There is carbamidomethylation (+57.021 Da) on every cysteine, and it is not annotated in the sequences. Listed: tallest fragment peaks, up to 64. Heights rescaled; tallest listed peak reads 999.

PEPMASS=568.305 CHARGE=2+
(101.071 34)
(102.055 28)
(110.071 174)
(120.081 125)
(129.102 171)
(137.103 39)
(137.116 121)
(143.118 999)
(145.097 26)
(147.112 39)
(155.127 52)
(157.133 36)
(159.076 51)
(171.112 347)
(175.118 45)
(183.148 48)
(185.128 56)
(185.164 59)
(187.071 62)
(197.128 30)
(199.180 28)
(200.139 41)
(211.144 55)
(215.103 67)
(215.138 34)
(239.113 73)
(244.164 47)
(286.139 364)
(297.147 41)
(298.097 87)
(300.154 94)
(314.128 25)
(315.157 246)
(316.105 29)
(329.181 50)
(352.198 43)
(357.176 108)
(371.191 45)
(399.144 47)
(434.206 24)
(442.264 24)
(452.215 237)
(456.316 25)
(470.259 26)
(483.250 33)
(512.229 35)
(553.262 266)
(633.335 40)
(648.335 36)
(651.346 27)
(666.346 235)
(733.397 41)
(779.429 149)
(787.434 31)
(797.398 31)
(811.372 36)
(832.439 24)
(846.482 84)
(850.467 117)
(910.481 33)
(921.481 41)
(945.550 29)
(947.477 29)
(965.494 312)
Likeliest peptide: AVDALLTHCK[Label:13C(6)15N(2)]
Conf.: high
Runners-up: nothing close
PTMs: a heavy SILAC label on K10; Calculated mass: 1134.5947 Da; Matched intensity: 78%; Taxon: Homo sapiens; Precursor neutral mass: 1134.595 Da
Marked peaks: {"a2+": 143.118, "b3+": 286.139, "b2+": 171.112, "y8+": 965.494, "y4+": 553.262, "y2+": 315.157, "y3+": 452.215, "y5+": 666.346, "imm. H": 110.071, "y6+": 779.429, "y1-H2O+": 137.116, "y7+": 850.467, "b4+": 357.176, "internal-DAL": 300.154, "internal-HC": 298.097, "internal-TH": 239.113, "internal-VD": 215.103, "internal-DA": 187.071, "internal-AL": 185.128, "y1+": 155.127, "internal-DA-CO": 159.076, "a4+": 329.181, "internal-THC": 399.144, "internal-LTH": 352.198, "y2-H2O+": 297.147, "y5-H2O+": 648.335, "internal-AL-CO": 157.133, "internal-LTHC": 512.229, "internal-LT": 215.138, "y8++": 483.250, "internal-LT-H2O": 197.128, "y8-H2O+": 947.477, "b5+": 470.259, "y3-H2O+": 434.206, "a5+": 442.264}

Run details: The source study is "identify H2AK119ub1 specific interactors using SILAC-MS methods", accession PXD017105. The sample was prepared from Homo sapiens. Sample conditions: strain: HEK293T; material: nuclear extract pull-down; extract: mononucleosome pull-down, in-gel digest; bait: H2AK119ub1 mononucleosome and unmodified H2A mononucleosome mixed. Protein digestion was performed with trypsin. The measurements used Q Exactive as the mass spectrometer and HCD for fragmentation.